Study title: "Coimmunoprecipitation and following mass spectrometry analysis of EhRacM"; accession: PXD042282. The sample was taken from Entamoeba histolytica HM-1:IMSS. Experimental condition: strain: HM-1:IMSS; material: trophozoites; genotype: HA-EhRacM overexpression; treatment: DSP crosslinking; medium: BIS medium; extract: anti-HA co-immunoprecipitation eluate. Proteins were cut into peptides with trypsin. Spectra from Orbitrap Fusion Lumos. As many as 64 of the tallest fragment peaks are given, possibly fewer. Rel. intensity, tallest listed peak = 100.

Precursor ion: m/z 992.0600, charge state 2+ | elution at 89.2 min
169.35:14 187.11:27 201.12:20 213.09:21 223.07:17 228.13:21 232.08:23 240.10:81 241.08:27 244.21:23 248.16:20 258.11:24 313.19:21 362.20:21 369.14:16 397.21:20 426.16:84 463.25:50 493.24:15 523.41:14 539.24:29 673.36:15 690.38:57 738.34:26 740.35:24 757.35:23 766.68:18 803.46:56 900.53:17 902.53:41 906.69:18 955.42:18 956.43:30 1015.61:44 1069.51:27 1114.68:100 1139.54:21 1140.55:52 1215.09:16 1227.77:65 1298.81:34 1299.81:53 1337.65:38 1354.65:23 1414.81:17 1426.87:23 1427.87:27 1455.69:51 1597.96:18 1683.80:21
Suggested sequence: EQEGLQAIVIVLNITNTK
Conf.: firm
PTMs: none; Formula: C87H151N23O29; Mass error: +0.3 ppm; Explained intensity: 60%; Bonds covered: 12 of 17; Measured neutral mass: 1982.105 Da; Stretches of unproven order: E1-Q2, E3-L5, N13-I14, T17-K18
Peak identities:
m/z 228.13: int. LN
m/z 240.10: b(2)-H2O
m/z 241.08: b(2)-NH3
m/z 248.16: y(2)
m/z 258.11: b(2)
m/z 313.19: int. LQA
m/z 362.20: y(3)
m/z 369.14: b(3)-H2O
m/z 426.16: b(4)-H2O
m/z 463.25: y(4)
m/z 539.24: b(5)-H2O
m/z 673.36: y(6)-NH3
m/z 690.38: y(6)
m/z 738.34: b(7)-H2O
m/z 803.46: y(7)
m/z 902.53: y(8)
m/z 1015.61: y(9)
m/z 1114.68: y(10)
m/z 1227.77: y(11)
m/z 1298.81: y(12)
m/z 1299.81: y(12) iso1
m/z 1426.87: y(13)
m/z 1427.87: y(13) iso1